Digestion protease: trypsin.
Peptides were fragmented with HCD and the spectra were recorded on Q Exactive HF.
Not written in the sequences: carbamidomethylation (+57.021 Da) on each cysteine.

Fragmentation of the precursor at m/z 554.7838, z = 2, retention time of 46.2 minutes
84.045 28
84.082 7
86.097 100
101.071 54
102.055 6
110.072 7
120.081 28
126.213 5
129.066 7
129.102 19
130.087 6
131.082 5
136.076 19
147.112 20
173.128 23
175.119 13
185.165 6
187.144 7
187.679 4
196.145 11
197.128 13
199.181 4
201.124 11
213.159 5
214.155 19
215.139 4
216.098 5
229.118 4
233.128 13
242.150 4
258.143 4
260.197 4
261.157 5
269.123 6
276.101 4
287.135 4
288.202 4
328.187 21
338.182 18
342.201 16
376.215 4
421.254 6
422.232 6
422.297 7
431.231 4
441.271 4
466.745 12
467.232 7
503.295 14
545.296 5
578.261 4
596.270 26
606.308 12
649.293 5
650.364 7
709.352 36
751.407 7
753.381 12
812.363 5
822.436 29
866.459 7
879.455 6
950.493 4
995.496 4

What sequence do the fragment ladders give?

The precursor m/z of 554.7838 at charge 2+ translates to a neutral mass of 1107.553 Da.

y ions, from the C-terminus, starting at water plus a proton (19.018):
y1 175.119: +156.101 = R
y2 338.182: +163.063 = Y
y4 596.270: +258.088 = tentatively E + E
y5 709.352: +113.082 = L/I
y6 822.436: +113.084 = L/I
y7 950.493: +128.057 = Q
Going from the last y ion to the whole peptide (MH+): 158.07 = tentatively A + S, or G + T, order unknown

These steps get as far as [158.07]QLL[258.088]YR, leaving the gaps open. Each L may be isoleucine.

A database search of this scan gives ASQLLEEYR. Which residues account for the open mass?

158.07: AS, 158.069 by calculation
258.088: EE, 258.085 by calculation
The whole peptide comes to 1107.556 Da, against 1107.553 measured.

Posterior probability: 99%
Fragment annotation:
| m/z | ion |
|---|---|
| 84.045 | immonium E-H2O |
| 86.097 | immonium L/I |
| 101.071 | immonium Q |
| 102.055 | immonium E |
| 131.082 | a2 |
| 136.076 | immonium Y |
| 175.119 | y1 |
| 269.123 | b3-H2O |
| 287.135 | b3 |
| 338.182 | y2 |
| 466.745 | y7-H2O^2+ |
| 578.261 | y4-H2O |
| 596.270 | y4 |
| 709.352 | y5 |
| 753.381 | b7-H2O |
| 822.436 | y6 |
| 950.493 | y7 |